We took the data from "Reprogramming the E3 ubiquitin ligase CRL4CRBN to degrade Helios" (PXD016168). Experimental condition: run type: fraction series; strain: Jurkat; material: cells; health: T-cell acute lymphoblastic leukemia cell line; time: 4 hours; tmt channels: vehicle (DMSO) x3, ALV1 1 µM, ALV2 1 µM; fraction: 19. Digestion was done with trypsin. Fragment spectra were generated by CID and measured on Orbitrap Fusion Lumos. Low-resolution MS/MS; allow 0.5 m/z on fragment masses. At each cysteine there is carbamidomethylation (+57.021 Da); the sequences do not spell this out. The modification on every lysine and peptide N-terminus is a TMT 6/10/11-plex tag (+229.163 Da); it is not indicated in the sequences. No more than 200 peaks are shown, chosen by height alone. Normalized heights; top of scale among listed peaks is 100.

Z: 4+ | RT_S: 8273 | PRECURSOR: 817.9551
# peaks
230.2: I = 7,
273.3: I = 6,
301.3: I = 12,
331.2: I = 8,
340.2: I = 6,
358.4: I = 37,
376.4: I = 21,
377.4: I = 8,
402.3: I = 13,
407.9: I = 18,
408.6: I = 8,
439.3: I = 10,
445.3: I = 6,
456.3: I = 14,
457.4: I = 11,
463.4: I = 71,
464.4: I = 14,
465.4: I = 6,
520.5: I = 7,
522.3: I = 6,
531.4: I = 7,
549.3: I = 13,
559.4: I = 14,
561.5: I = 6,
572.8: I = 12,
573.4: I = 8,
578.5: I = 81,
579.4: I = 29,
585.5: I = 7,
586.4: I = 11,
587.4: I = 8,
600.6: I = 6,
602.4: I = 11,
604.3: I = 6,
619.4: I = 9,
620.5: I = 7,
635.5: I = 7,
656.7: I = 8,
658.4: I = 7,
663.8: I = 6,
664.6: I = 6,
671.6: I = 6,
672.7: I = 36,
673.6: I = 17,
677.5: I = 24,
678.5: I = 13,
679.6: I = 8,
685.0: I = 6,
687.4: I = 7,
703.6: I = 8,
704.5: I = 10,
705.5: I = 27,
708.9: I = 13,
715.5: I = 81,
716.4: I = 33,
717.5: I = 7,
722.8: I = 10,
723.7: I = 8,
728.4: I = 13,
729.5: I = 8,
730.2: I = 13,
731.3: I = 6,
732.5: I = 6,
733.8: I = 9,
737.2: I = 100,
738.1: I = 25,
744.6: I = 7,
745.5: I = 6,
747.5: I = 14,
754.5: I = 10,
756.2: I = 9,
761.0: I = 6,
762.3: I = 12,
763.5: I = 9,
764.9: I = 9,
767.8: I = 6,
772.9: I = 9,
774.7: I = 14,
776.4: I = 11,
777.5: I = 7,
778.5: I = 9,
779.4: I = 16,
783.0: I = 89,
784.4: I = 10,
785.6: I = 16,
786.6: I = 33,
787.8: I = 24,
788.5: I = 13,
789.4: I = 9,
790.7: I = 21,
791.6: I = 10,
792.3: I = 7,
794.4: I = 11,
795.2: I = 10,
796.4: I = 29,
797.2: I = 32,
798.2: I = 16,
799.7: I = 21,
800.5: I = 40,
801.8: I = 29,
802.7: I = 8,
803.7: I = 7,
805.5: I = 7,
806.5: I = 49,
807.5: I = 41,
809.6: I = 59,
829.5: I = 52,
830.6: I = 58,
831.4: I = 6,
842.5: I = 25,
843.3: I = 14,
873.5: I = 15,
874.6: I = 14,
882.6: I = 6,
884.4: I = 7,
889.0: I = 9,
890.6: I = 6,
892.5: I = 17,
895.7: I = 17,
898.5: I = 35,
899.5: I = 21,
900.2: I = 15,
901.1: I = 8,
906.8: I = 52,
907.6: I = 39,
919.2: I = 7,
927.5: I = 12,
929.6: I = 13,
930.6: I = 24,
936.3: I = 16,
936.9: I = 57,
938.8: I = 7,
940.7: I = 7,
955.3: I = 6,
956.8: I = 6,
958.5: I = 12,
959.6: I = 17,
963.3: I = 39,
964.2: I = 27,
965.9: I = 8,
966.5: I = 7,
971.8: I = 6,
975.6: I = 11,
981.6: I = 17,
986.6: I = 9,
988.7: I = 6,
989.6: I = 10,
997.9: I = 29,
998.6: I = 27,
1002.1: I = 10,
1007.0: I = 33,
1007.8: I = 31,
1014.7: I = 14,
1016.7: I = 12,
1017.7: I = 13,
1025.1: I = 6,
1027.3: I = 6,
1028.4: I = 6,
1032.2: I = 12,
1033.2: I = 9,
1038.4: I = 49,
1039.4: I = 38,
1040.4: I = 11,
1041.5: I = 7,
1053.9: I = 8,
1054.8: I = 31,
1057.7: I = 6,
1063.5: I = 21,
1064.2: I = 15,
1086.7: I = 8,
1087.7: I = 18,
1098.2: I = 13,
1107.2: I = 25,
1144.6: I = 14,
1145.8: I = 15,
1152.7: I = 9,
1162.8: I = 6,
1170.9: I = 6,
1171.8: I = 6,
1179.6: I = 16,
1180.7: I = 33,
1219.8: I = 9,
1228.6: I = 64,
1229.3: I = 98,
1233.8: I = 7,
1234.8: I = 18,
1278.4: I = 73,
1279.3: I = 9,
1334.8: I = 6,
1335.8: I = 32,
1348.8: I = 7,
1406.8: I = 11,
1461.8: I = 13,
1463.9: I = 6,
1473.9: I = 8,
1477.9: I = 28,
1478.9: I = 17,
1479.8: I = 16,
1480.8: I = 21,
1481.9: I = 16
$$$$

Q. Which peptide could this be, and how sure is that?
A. VQETGEIKEPLEISISQDVHDSK
Match confidence: 99%

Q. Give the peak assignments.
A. b9^2 (737.2), y4 (715.5), y3 (578.5), y2 (463.4), b18^2 (1228.6), b12^2 (906.8), b13^2 (963.3), y1-H2O or y4^2 (358.4), b8^2 (672.7), y4 M+1 (716.4), b14^2 (1007.0), y3 M+1 (579.4), y1 (376.4), b15^2 (1063.5), b6 (873.5), y8 (1144.6), y2 M+1 (464.4), y6 (929.6), a1 (301.3), y21^2 (1406.8), b3 (586.4), b7 (986.6), b5 (744.6), b4 (687.4), y7 (1057.7), b17^2 (1170.9)

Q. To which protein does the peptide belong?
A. Intermembrane lipid transfer protein VPS13C (VPS13C, Q709C8), residues 1385 to 1407.

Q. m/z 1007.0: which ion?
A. The signal at m/z 1007.0 corresponds to b14^2, namely the first 14 residues (VQETGEIKEPLEIS), charge 2+.

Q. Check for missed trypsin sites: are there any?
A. 1 found, after K8.